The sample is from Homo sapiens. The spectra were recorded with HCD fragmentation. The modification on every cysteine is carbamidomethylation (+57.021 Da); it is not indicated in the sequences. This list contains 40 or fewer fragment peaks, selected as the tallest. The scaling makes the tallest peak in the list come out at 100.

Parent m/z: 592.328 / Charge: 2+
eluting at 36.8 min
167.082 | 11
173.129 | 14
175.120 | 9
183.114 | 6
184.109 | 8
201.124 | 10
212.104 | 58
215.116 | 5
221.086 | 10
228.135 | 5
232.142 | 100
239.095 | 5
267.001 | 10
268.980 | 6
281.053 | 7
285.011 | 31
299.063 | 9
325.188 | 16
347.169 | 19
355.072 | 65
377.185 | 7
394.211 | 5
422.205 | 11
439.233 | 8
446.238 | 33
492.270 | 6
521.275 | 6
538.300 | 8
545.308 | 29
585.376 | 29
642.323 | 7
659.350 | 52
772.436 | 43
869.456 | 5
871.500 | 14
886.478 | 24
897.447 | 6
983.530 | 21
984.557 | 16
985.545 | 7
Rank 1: ISPNLNVVDGR
Confidence: 0.99
Other candidates: none
Mods: none
Elemental formula: C50H86N16O17
Explained intensity: 66%
Bonds covered: 9 of 10
Protein match: Spindle assembly abnormal protein 6 homolog (SASS6, Q6UVJ0)
Location: 509-519
Taxon: Homo sapiens
Peaks accounted for:
m/z 175.120: y1
m/z 232.142: y2
m/z 347.169: y3
m/z 446.238: y4
m/z 545.308: y5
m/z 659.350: y6
m/z 772.436: y7
m/z 886.478: y8
m/z 983.530: y9
m/z 492.270: y9(2+)
m/z 201.124: b2
m/z 215.116: y2-NH3
m/z 642.323: y6-NH3
m/z 869.456: y8-NH3
m/z 183.114: b2-H2O
m/z 394.211: b4-H2O
m/z 173.129: a2
m/z 184.109: internal-PN-CO
m/z 212.104: internal-PN
m/z 228.135: internal-NL
m/z 325.188: internal-PNL
m/z 439.233: internal-PNLN
m/z 538.300: internal-PNLNV